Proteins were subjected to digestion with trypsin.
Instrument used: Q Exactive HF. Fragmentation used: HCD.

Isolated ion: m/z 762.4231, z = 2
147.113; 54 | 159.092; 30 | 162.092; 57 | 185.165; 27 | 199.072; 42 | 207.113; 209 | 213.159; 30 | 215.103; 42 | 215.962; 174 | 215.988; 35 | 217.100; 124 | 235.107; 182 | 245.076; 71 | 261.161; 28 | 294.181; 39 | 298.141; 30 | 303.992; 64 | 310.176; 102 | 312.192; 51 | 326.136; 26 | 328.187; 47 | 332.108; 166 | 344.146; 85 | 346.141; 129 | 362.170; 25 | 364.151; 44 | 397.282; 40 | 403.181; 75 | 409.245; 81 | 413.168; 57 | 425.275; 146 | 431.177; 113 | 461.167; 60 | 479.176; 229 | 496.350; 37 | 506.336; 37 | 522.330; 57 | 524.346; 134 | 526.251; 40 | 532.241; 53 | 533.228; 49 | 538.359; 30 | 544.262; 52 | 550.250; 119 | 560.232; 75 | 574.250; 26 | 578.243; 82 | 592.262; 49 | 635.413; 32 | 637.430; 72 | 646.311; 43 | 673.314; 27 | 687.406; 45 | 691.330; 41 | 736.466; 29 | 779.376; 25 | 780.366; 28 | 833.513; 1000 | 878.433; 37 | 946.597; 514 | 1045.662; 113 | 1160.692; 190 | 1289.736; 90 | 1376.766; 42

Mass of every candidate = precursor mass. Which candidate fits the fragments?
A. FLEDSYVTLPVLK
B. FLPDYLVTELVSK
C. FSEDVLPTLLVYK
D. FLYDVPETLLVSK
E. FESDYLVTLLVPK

FSEDVLPTLLVYK (C).

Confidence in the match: near certain, 99%
Peak annotations: 147.113 (y(1)) | 310.176 (y(2)) | 409.245 (y(3)) | 522.330 (y(4)) | 635.413 (y(5)) | 736.466 (y(6)) | 833.513 (y(7)) | 946.597 (y(8)) | 1045.662 (y(9)) | 1160.692 (y(10)) | 1289.736 (y(11)) | 1376.766 (y(12)) | 235.107 (b(2)) | 364.151 (b(3)) | 479.176 (b(4)) | 578.243 (b(5)) | 691.330 (b(6)) | 217.100 (b(2)-H2O) | 346.141 (b(3)-H2O) | 461.167 (b(4)-H2O) | 560.232 (b(5)-H2O) | 673.314 (b(6)-H2O) | 207.113 (a(2)) | 550.250 (a(5)) | 185.165 (internal-VL-CO) | 213.159 (internal-VL) | 215.103 (internal-DV) | 245.076 (internal-ED) | 294.181 (internal-LPT-H2O) | 312.192 (internal-LPT) | 326.136 (internal-EDV-H2O) | 328.187 (internal-DVL) | 332.108 (internal-SED) | 344.146 (internal-EDV) | 425.275 (internal-LPTL) | 431.177 (internal-SEDV) | 524.346 (internal-PTLLV) | 687.406 (internal-PTLLVY)